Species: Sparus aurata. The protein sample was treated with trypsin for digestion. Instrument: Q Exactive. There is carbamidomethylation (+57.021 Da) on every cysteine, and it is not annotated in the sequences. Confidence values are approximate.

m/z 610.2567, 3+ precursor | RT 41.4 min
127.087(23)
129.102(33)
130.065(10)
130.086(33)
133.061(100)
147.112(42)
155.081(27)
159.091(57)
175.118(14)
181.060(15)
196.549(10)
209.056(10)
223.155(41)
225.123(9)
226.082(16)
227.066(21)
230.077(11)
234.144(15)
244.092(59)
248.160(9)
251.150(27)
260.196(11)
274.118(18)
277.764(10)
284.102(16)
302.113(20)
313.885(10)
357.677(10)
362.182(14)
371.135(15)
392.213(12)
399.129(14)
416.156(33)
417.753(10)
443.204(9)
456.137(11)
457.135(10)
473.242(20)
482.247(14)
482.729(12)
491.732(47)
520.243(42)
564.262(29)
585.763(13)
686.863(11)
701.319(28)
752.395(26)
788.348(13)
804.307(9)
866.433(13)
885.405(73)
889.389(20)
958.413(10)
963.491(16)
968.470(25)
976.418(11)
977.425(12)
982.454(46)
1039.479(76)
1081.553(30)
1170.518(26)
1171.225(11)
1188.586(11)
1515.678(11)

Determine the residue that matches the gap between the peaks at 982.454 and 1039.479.
Measured gap 57.025 versus residue mass 57.021: a match to glycine (G).

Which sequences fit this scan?
DQNDWMGPPSHGDGSTK
Posterior probability: 0.99

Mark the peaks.
int GP-CO at 127.087, y1-H2O at 129.102, y1-NH3 at 130.086, y1 at 147.112, int GP at 155.081, b2-H2O at 226.082, b2-NH3 at 227.066, int ND at 230.077, b2 at 244.092, y2 at 248.160, y6-NH3^2 at 274.118, int DW at 302.113, y4 at 392.213, int NDW at 416.156, y9^2 at 443.204, b4-NH3 at 456.137, y10-H2O^2 at 482.729, y10^2 at 491.732, y11^2 at 520.243, y6 at 564.262, y12^2 at 585.763, y7 at 701.319, y8 at 788.348, y9 at 885.405, y10 at 982.454, y11 at 1039.479, y12 at 1170.518

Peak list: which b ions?
b2.

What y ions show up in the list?
y1, y2, y4, y6, y7, y8, y9, y10, y11 and y12.

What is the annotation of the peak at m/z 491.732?
The ion y10^2 gives the peak at m/z 491.732; it corresponds to the last 10 residues (PPSHGDGSTK), charge 2+.

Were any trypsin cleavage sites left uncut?
Zero missed sites.